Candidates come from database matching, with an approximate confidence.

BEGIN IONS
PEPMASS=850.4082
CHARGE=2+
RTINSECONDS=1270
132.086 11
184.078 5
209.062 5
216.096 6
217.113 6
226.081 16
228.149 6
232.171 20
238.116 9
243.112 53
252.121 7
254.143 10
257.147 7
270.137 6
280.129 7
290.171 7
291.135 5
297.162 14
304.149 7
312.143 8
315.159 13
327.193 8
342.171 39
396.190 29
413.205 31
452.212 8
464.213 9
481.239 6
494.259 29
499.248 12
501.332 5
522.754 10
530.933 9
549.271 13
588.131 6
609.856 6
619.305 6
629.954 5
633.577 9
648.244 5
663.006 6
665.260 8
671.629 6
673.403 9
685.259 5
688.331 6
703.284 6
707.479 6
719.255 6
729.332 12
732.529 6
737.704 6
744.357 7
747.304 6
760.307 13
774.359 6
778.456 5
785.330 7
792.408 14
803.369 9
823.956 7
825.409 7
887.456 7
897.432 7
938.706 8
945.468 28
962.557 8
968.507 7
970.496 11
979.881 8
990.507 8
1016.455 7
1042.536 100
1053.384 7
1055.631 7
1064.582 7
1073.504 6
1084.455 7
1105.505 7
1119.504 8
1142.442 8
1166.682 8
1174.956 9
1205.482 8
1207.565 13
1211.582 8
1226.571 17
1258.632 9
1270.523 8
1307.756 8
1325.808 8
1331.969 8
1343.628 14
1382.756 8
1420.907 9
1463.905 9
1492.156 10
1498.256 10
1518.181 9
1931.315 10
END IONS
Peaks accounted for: -
Rank 1: no reliable match
Observed mass: 1698.802 Da

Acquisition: Experimental condition: organism: Acanthamoeba castellanii; material: trophozoite cells; method: SDS-PAGE gel bands, nanoESI LC-MS/MS. The protease here was trypsin.